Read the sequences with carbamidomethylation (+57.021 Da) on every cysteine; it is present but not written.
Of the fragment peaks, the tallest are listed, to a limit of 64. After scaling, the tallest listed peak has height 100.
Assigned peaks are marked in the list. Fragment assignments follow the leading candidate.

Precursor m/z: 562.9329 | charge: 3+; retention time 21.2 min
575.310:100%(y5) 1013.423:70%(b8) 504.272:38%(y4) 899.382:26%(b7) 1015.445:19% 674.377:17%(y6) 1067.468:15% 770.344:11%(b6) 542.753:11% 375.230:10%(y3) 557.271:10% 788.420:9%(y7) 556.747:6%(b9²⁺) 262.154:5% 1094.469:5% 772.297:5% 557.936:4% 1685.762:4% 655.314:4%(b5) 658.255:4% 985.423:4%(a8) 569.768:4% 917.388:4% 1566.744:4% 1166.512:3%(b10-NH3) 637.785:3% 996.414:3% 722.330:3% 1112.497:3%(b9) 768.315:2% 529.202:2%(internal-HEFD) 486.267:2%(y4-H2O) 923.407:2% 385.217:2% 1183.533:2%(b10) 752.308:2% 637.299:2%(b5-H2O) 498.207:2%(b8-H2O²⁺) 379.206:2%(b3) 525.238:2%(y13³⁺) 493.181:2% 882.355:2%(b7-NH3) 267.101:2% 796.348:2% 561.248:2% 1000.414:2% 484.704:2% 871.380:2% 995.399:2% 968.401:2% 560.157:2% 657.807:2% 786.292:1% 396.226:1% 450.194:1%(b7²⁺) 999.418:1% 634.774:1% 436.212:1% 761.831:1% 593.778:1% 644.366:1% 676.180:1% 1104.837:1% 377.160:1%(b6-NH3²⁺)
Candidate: LQHEFDENVAEISR 0.99
Modifications: none
Chemical formula: C72H111N21O26
Precursor mass error: -14.2 ppm
Share of listed intensity explained: 69%
Backbone bonds with an ion: 9 of 13
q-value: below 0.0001
Protein match: Nucleoprotein TPR/MLP1 domain-containing protein (PDIGIT_LOCUS3805, A0A9W4U7B5)
Location: 1019-1032
Species: Periconia digitata

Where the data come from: The sample analysed here came from Periconia digitata. The sample: strain: Y3 (CNCM I-4278); material: mycelium. Digested with trypsin. Which instrument? timsTOF Pro.